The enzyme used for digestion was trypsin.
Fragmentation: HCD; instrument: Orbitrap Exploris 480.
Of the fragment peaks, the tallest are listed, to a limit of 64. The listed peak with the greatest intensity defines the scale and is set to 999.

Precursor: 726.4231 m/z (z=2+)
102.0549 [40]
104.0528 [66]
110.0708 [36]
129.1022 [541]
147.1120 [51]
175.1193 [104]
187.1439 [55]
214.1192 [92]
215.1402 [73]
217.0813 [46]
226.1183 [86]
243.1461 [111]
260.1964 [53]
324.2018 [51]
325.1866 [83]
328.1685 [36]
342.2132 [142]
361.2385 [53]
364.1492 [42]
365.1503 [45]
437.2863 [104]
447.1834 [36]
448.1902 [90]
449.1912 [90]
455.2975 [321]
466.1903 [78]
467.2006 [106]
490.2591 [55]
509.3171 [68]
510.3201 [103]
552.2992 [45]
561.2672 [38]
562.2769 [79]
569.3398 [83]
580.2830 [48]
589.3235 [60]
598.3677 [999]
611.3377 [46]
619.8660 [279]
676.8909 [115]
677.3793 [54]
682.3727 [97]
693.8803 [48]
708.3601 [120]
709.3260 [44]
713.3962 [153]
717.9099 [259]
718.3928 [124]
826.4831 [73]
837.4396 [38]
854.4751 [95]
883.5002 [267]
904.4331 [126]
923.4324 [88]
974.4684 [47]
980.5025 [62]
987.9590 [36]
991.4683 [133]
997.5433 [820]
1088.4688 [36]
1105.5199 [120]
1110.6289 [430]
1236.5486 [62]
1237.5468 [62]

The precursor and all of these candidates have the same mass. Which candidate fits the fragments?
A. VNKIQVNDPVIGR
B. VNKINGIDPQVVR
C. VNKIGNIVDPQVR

B: VNKINGIDPQVVR.

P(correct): 99%
Marked peaks: y1 at 175.12; b2 at 214.12; internal-PQ at 226.12; internal-NK at 243.15; b3-18 at 324.20; b3-17 at 325.19; b3 at 342.21; b4-18 at 437.29; b4 at 455.30; b5 at 569.34; y5 at 598.37; y11^2+ at 619.87; y12^2+ at 676.89; y6 at 713.40; p-17^2+ at 717.91; y7 at 826.48; b8 at 854.48; y8 at 883.50; y9 at 997.54; y10 at 1110.63